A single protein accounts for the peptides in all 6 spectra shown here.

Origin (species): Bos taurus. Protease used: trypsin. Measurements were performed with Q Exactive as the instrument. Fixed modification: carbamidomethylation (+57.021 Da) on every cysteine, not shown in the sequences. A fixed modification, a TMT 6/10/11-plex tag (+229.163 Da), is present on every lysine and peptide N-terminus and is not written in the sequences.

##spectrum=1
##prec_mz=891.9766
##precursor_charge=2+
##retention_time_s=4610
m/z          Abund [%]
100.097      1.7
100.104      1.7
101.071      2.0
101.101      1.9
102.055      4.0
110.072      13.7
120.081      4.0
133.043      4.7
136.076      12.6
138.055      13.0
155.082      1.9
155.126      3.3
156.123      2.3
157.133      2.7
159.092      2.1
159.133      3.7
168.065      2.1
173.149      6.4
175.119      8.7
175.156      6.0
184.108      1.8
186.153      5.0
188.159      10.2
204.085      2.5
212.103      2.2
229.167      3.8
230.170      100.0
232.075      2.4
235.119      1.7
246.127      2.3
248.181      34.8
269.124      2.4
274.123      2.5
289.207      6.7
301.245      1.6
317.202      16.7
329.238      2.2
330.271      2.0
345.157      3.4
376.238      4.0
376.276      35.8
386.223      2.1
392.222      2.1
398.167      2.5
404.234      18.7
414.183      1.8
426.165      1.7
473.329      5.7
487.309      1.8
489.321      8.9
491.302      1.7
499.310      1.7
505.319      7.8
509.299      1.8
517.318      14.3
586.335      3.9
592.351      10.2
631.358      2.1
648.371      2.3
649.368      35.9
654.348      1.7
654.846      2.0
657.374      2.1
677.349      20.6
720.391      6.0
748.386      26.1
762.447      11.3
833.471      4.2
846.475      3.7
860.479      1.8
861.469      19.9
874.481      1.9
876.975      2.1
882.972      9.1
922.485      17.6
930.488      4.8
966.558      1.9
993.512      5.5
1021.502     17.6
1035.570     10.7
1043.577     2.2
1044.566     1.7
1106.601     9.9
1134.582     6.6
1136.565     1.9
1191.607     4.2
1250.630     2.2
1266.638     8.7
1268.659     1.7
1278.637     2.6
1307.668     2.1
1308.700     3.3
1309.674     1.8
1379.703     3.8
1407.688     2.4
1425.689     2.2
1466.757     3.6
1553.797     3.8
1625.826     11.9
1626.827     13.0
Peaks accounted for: 376.276 -> y1; 505.319 -> y2; 592.351 -> y3; 649.368 -> y4; 922.485 -> y6; 1035.570 -> y7; 1106.601 -> y8; 1266.638 -> y9; 1466.757 -> y11; 317.202 -> b1; 404.234 -> b2; 517.318 -> b3; 677.349 -> b4; 748.386 -> b5; 861.469 -> b6; 1021.502 -> b7; 1134.582 -> b8; 1191.607 -> b9; 1278.637 -> b10; 1407.688 -> b11; 487.309 -> y2-H2O; 631.358 -> y4-H2O; 386.223 -> b2-H2O; 499.310 -> b3-H2O; 289.207 -> a1; 376.238 -> a2; 489.321 -> a3; 720.391 -> a5; 833.471 -> a6; 993.512 -> a7; 882.972 -> prec-H2O++; 232.075 -> internal-CA; 246.127 -> internal-LC-CO; 274.123 -> internal-LC; 345.157 -> internal-LCA; 102.055 -> imm(E); 133.043 -> imm(C(cam)); 230.170 -> whole tag
Proposed peptide: SSLCALCIGSEK
Estimated probability: 0.99
Next best: none

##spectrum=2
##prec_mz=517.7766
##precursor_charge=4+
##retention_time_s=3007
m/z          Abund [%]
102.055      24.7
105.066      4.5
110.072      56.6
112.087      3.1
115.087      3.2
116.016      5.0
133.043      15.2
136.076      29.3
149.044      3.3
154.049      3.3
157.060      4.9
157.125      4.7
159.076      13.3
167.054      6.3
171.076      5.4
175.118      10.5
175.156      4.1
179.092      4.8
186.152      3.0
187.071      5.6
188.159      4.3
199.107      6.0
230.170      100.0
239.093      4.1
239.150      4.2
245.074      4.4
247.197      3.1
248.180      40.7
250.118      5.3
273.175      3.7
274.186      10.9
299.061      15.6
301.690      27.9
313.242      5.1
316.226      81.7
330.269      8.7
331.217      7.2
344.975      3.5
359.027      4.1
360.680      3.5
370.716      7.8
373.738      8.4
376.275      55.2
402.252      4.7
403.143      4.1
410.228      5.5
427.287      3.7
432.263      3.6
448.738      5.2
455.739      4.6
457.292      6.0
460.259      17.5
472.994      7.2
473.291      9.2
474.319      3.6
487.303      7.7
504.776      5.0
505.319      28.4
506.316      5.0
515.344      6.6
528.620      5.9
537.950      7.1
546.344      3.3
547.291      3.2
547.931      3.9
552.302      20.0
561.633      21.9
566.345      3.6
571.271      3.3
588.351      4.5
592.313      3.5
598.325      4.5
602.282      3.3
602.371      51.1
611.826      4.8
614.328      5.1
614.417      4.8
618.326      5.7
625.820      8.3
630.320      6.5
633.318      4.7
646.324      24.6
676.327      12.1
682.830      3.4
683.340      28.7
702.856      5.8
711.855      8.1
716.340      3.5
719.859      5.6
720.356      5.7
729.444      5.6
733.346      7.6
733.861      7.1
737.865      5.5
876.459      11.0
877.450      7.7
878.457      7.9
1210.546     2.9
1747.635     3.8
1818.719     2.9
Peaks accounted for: 376.275 -> y1; 505.319 -> y2; 602.371 -> y3; 301.690 -> y3++; 588.351 -> y6++; 331.217 -> b1; 460.259 -> b2; 646.324 -> b4; 625.820 -> b7++; 683.340 -> b8++; 733.861 -> b9++; 487.303 -> y2-H2O; 432.263 -> a2; 618.326 -> a4; 403.143 -> internal-EGES; 633.318 -> internal-CKN(deam); 720.356 -> internal-SCKN(deam); 102.055 -> imm(E); 133.043 -> imm(C(cam)); 230.170 -> whole tag
Proposed peptide: TEGESCKN(deam)TPEK
Estimated probability: 0.99
Next best: none

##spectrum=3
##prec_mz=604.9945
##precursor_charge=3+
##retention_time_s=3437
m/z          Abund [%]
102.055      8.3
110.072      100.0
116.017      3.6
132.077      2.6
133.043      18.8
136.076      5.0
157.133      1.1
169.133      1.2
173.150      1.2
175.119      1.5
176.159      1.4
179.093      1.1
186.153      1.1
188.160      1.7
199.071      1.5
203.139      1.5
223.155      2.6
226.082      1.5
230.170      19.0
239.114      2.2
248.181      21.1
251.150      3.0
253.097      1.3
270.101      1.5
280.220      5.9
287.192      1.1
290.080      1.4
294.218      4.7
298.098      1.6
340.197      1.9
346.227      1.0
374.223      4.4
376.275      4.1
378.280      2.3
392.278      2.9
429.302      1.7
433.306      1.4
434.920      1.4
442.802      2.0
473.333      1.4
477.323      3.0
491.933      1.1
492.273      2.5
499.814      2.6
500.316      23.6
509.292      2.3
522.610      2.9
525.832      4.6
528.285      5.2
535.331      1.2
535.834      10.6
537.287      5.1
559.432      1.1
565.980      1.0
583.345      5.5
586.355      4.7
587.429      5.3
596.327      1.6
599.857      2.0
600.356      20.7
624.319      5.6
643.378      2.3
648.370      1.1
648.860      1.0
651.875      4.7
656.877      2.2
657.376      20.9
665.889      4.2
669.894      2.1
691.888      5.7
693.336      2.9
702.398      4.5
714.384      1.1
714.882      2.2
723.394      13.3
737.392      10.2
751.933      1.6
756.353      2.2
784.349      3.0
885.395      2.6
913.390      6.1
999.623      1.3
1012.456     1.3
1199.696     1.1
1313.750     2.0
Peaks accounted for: 203.139 -> y2; 340.197 -> y3; 587.429 -> b1; 294.218 -> b1++; 392.278 -> b3++; 442.802 -> b4++; 999.623 -> b5; 500.316 -> b5++; 535.834 -> b6++; 1199.696 -> b7; 600.356 -> b7++; 1313.750 -> b8; 657.376 -> b8++; 737.392 -> b9++; 648.370 -> b8-H2O++; 648.860 -> b8-NH3++; 559.432 -> a1; 223.155 -> internal-HL-CO; 251.150 -> internal-HL; 270.101 -> internal-CH-CO; 298.098 -> internal-CH; 102.055 -> imm(E); 110.072 -> imm(H); 133.043 -> imm(C(cam)); 230.170 -> whole tag
Proposed peptide: KPVTDAENCHLA
Estimated probability: 0.99
Next best: none

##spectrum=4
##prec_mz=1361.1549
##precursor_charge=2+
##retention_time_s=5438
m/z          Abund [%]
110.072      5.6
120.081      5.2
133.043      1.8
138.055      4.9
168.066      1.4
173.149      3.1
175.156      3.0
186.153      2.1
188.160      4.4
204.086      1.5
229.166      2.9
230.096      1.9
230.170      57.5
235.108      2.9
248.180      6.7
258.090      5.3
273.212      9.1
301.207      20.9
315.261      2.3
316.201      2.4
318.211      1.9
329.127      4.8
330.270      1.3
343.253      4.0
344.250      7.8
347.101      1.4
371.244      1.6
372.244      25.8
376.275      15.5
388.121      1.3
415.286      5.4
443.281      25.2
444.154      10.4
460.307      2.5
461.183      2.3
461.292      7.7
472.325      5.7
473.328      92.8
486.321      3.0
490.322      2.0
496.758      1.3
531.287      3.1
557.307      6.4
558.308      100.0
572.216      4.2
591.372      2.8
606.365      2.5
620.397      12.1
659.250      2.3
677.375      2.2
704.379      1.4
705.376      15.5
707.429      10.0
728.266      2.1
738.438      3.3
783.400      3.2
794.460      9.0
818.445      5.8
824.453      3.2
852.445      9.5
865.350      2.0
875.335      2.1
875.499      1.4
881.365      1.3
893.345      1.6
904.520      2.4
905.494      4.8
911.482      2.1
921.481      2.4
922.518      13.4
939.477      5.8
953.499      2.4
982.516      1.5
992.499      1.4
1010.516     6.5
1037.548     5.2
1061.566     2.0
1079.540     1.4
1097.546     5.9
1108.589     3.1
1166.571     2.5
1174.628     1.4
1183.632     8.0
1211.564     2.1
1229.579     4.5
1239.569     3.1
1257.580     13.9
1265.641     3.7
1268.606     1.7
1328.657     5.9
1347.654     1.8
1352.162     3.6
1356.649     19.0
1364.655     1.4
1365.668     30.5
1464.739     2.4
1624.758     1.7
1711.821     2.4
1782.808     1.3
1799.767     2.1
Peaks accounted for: 376.275 -> y1; 473.328 -> y2; 620.397 -> y3; 707.429 -> y4; 794.460 -> y5; 922.518 -> y6; 1037.548 -> y7; 1108.589 -> y8; 1268.606 -> y9; 1365.668 -> y10; 1464.739 -> y11; 1624.758 -> y12; 301.207 -> b1; 372.244 -> b2; 443.281 -> b3; 558.308 -> b4; 705.376 -> b5; 852.445 -> b6; 939.477 -> b7; 1010.516 -> b8; 1097.546 -> b9; 1257.580 -> b10; 1356.649 -> b11; 905.494 -> y6-NH3; 1347.654 -> y10-H2O; 992.499 -> b8-H2O; 1079.540 -> b9-H2O; 1239.569 -> b10-H2O; 273.212 -> a1; 344.250 -> a2; 415.286 -> a3; 824.453 -> a6; 911.482 -> a7; 982.516 -> a8; 1229.579 -> a10; 1328.657 -> a11; 1352.162 -> prec-H2O++; 230.096 -> internal-PC-CO; 235.108 -> internal-FS; 258.090 -> internal-PC; 329.127 -> internal-PCA; 347.101 -> internal-CAD; 444.154 -> internal-PCAD; 572.216 -> internal-PCADQ; 120.081 -> imm(F); 133.043 -> imm(C(cam)); 230.170 -> whole tag
Proposed peptide: AAAN(deam)FFSASCVPCADQSSFPK
Estimated probability: 0.99
Next best: none

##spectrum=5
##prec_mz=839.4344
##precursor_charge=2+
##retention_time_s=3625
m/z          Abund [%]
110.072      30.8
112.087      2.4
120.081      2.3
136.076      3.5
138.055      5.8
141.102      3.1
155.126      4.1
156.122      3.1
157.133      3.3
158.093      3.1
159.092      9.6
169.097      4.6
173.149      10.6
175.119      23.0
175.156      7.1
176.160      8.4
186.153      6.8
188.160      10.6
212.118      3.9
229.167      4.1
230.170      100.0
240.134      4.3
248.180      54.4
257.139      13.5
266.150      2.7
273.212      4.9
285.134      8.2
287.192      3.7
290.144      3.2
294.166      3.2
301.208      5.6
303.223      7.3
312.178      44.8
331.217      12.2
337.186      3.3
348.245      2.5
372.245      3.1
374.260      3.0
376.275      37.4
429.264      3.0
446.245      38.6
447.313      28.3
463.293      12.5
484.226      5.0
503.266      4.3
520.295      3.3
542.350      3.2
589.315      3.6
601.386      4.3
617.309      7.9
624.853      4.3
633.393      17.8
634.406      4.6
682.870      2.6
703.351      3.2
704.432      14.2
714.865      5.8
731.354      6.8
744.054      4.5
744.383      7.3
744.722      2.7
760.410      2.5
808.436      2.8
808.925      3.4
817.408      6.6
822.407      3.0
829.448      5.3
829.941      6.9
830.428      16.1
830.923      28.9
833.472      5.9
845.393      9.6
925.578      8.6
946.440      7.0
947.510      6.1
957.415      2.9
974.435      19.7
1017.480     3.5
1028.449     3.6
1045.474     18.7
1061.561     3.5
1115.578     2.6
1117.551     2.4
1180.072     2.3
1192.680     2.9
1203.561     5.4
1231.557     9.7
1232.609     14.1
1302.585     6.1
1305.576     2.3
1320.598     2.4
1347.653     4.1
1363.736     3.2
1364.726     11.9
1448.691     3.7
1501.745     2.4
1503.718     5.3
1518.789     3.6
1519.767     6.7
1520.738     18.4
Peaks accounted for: 376.275 -> y1; 447.313 -> y2; 633.393 -> y3; 704.432 -> y4; 833.472 -> y5; 947.510 -> y6; 1061.561 -> y7; 1232.609 -> y9; 1347.653 -> y10; 331.217 -> b1; 446.245 -> b2; 503.266 -> b3; 617.309 -> b4; 731.354 -> b5; 845.393 -> b6; 974.435 -> b7; 1045.474 -> b8; 1231.557 -> b9; 1302.585 -> b10; 957.415 -> b7-NH3; 1028.449 -> b8-NH3; 303.223 -> a1; 589.315 -> a4; 946.440 -> a7; 1017.480 -> a8; 1203.561 -> a9; 830.428 -> prec-H2O++; 830.923 -> prec-NH3++; 159.092 -> imm(W); 230.170 -> whole tag
Proposed peptide: TDGNNNEAWAK
Estimated probability: 0.99
Next best: none

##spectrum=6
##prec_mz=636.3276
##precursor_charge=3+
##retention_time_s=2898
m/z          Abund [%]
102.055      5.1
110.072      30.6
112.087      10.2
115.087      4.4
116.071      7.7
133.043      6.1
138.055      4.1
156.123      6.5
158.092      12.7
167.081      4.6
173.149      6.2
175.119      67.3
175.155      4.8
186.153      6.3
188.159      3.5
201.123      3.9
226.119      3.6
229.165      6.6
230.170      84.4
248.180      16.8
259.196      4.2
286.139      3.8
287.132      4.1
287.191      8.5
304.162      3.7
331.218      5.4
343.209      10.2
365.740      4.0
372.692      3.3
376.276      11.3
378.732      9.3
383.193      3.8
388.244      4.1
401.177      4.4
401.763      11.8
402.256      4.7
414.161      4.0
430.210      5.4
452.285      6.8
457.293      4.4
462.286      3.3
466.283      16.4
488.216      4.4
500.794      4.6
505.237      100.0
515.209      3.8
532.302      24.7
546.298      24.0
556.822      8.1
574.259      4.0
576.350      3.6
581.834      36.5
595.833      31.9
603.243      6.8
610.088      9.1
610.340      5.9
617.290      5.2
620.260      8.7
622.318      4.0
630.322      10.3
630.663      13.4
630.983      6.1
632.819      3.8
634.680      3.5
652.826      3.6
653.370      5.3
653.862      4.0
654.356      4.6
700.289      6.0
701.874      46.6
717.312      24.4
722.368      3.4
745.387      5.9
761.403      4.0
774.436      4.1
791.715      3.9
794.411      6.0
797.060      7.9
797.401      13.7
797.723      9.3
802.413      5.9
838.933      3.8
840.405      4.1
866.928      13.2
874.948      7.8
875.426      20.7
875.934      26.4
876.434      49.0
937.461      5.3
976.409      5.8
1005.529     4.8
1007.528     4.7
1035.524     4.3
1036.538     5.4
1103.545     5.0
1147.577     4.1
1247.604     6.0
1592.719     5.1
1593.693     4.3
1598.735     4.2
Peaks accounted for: 175.119 -> y1; 304.162 -> y2; 505.237 -> y4; 620.260 -> y5; 717.312 -> y6; 976.409 -> y8; 287.191 -> b1; 388.244 -> b2; 401.763 -> b4++; 466.283 -> b5++; 546.298 -> b6++; 595.833 -> b7++; 701.874 -> b9++; 745.387 -> b10++; 802.413 -> b11++; 866.928 -> b12++; 158.092 -> y1-NH3; 287.132 -> y2-NH3; 401.177 -> y3-NH3; 488.216 -> y4-NH3; 603.243 -> y5-NH3; 700.289 -> y6-NH3; 259.196 -> a1; 630.322 -> prec-H2O+++; 414.161 -> internal-PN(deam)SN; 102.055 -> imm(E); 112.087 -> imm(R-NH3); 133.043 -> imm(C(cam)); 230.170 -> whole tag; 630.663 -> prec-H2O+++ iso1
Proposed peptide: GTGKECVPN(deam)SNER
Estimated probability: 0.99
Next best: none

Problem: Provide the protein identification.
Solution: Serotransferrin (TF, Q29443).

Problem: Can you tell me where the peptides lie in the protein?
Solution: AAANFFSASCVPCADQSSFPK (167-187), TEGESCKNTPEK (436-447), SSLCALCIGSEK (515-526), GTGKECVPNSNER (527-539), TDGNNNEAWAK (568-578), KPVTDAENCHLA (595-606).

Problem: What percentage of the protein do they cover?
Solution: Coverage by residue: 81 of 704 (12%).